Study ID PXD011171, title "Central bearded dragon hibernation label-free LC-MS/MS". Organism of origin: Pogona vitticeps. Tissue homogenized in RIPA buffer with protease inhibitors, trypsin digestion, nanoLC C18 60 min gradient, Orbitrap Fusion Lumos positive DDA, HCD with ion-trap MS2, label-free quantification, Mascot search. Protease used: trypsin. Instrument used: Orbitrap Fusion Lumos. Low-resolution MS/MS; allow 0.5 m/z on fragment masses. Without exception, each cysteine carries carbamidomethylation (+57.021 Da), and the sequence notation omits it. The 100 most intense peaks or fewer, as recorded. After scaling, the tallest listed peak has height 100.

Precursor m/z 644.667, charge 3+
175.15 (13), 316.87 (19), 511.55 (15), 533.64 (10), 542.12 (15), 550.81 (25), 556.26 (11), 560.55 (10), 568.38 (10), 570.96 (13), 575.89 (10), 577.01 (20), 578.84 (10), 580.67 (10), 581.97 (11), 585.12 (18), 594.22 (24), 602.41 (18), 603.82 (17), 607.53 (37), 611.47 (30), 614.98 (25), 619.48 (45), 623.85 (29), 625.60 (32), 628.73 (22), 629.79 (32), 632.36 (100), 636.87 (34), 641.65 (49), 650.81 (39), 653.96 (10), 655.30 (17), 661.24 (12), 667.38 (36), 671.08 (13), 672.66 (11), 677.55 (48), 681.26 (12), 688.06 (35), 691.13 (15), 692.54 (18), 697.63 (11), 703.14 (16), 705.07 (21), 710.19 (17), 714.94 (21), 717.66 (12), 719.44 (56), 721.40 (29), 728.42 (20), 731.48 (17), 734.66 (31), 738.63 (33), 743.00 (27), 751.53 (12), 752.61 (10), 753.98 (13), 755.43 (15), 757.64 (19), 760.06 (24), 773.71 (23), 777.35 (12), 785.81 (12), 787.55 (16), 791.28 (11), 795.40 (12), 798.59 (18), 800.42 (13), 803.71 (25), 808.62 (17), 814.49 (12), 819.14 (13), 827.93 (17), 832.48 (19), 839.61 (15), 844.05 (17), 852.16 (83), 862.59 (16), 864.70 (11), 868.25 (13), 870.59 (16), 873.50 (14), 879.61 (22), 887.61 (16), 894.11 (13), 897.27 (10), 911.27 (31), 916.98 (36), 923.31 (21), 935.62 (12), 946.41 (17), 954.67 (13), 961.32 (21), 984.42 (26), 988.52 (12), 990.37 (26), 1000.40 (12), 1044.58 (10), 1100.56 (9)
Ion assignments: 175.15 y1 +R, 632.36 y6, 719.44 y7 +S, 832.48 y8 +L, 946.41 y9 +N, 751.53 y14^2, 808.62 y15^2 +N, 852.16 y16^2 +S, 1100.56 b10, 550.81 b10^2, 607.53 b11^2 +L, 650.81 b12^2 +S, 844.05 b16^2, 879.61 b17^2 +A, 800.42 b15^2 or a7
Shortlist:
- TKSNRLQASNLSPSDSAR (99%)
Modifications: none; Formula: C77H134N28O30; Calculated monoisotopic mass: 1930.9821 Da; Matched intensity: 23%; Backbone bonds with an ion: 9 of 17; Source protein: Adenomatous polyposis coli protein (APC, A0A6J0SLG9); Location: 1331-1348; Order not fixed by the main ion series: T1-K2, R5-S9, P13-S16